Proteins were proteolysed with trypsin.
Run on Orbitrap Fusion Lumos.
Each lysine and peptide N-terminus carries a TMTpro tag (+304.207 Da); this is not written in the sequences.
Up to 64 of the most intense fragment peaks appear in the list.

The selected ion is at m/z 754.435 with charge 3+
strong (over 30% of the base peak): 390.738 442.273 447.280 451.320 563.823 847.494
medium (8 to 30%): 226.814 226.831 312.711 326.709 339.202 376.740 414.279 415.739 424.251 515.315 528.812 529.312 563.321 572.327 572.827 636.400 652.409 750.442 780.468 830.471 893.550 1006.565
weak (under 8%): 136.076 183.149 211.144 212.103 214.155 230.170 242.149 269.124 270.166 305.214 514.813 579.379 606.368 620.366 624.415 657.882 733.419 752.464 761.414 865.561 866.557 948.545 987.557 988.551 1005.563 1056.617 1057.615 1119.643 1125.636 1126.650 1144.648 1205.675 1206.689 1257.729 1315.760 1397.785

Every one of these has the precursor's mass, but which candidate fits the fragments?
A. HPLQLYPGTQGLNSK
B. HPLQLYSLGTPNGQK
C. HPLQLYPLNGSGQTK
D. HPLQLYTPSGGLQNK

It's B: HPLQLYSLGTPNGQK. b and y ion matches: 12 for A, 20 for B, 12 for C and 12 for D.

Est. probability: 99%
Fragment matches: 136.08 (immonium Y) | 183.15 (internal PL-CO) | 211.14 (internal PL) | 212.10 (internal PN) | 214.16 (internal LQ-CO) | 242.15 (internal LQ) | 269.12 (internal PNG) | 270.17 (b2++) | 305.21 (tag ion) | 326.71 (b3++) | 339.20 (internal PLQ) | 390.74 (b4++) | 414.28 (a1) | 415.74 (y5-NH3++) | 424.25 (y5++) | 442.27 (b1) | 447.28 (b5++) | 451.32 (y1) | 528.81 (b6++) | 529.31 (b6++ 13C) | 563.32 (b7-H2O++) | 572.33 (b7++) | 572.83 (b7++ 13C) | 579.38 (y2) | 624.42 (a3) | 636.40 (y3) | 652.41 (b3) | 733.42 (y4-NH3) | 750.44 (y4) | 780.47 (b4) | 830.47 (y5-NH3) | 847.49 (y5) | 865.56 (a5) | 893.55 (b5) | 948.55 (y6) | 987.56 (y7-H2O) | 1005.56 (y7) | 1006.57 (y7 13C) | 1056.62 (b6) | 1125.64 (b7-H2O) | 1205.68 (y9) | 1206.69 (y9 13C) | 1397.79 (b10-NH3)